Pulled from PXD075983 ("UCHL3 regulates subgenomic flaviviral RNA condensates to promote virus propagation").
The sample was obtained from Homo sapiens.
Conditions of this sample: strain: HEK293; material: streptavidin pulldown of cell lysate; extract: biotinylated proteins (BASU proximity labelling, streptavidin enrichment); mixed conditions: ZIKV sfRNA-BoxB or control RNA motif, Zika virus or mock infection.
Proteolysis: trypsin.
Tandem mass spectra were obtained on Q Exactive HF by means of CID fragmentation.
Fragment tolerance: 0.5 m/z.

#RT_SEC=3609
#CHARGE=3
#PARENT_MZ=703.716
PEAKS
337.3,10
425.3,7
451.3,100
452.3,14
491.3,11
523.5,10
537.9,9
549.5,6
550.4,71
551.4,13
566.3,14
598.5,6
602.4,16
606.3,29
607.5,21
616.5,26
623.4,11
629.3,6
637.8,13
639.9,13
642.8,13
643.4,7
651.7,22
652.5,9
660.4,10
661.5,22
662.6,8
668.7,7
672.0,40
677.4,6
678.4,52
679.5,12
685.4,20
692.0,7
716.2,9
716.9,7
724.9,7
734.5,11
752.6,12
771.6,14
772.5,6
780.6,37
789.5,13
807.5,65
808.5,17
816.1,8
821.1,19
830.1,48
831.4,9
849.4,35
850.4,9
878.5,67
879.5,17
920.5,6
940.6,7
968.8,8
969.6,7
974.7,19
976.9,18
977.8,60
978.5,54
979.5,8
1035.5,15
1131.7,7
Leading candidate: GEDK(tmtpro)DEGPVAEQVK(tmtpro)
P(correct): 99%
Could also be: -
Modified residues: a TMTpro tag on K4 and a TMTpro tag on K14
Elemental formula: C78[13C]14H151N19[15N]4O32
Bond coverage: 9 of 13
Taxon: Homo sapiens
Residues the ladder does not order: G1-K4, P8-V9
Peak labels: 451.3 y1 | 550.4 y2 | 678.4 y3 | 807.5 y4 | 878.5 y5 | 537.9 y7^2 | 1131.7 y8 | 566.3 y8^2 | 734.5 b4 | 849.4 b5 | 425.3 b5^2 | 978.5 b6 | 1035.5 b7 | 616.5 b9^2 | 651.7 b10^2 | 780.6 b12^2 | 830.1 b13^2 | 660.4 y3-H2O | 661.5 y3-NH3 | 789.5 y4-H2O | 831.4 b5-H2O | 771.6 b12-H2O^2 | 821.1 b13-H2O^2 | 452.3 y1 iso1 | 551.4 y2 iso1 | 662.6 y3-NH3 iso1 | 679.5 y3 iso1 | 808.5 y4 iso1 | 850.4 b5 iso1 | 879.5 y5 iso1 | 979.5 b6 iso1